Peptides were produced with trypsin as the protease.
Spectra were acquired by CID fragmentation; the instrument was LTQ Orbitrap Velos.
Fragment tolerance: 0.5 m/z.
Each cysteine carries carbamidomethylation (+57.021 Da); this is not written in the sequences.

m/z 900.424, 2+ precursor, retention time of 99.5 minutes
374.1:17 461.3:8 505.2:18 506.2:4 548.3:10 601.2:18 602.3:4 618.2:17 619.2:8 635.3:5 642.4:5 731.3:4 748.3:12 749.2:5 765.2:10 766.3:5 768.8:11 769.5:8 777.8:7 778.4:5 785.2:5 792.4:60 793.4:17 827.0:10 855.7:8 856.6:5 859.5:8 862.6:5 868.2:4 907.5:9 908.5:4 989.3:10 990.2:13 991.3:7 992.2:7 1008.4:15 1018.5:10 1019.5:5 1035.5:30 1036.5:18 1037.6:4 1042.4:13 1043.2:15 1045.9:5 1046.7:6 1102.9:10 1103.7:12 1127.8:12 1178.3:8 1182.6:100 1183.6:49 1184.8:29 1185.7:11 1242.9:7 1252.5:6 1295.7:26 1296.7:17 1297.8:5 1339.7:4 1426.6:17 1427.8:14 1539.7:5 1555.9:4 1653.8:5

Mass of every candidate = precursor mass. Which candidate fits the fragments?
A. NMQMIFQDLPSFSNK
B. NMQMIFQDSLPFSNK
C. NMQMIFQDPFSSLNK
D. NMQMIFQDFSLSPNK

Best fit: C
b and y ions matched: 14 for A, 14 for B, 18 for C and 15 for D.

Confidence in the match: 99%
Fragment assignments:
- b3 or y3, 374.1
- y4, 461.3
- b4, 505.2
- b4 iso1, 506.2
- y5, 548.3
- b5-NH3, 601.2
- b5-NH3 iso1, 602.3
- b5, 618.2
- b5 iso1, 619.2
- b6-NH3, 748.3
- b6-NH3 iso1, 749.2
- b6, 765.2
- b6 iso1, 766.3
- y13-H2O++, 768.8
- y13++, 777.8
- y7, 792.4
- y7 iso1, 793.4
- y8, 907.5
- y8 iso1, 908.5
- b8, 1008.4
- y9-NH3, 1018.5
- y9-NH3 iso1, 1019.5
- y9, 1035.5
- y9 iso1, 1036.5
- y10, 1182.6
- y10 iso1, 1183.6
- b10, 1252.5
- y11, 1295.7
- y11 iso1, 1296.7
- b11, 1339.7
- b12 or y12, 1426.6
- b13, 1539.7
- b14, 1653.8